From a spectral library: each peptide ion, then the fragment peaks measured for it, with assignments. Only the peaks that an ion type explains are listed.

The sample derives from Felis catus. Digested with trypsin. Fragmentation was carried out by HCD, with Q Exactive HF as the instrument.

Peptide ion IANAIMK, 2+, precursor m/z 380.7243
84.082	30	immonium K-NH3
86.097	999	immonium L/I
87.056	11	immonium N
104.054	22	immonium M
129.103	71	y1-H2O
130.087	44	y1-NH3
147.113	95	y1
157.133	99	a2
158.093	26	int. AN-CO
185.128	44	b2
186.088	73	int. AN
257.125	106	int. ANA
278.153	83	y2
299.173	49	b3
342.214	23	a4
370.209	21	b4
391.236	20	y3
576.320	24	y5
647.352	41	y6
Estimated confidence: firm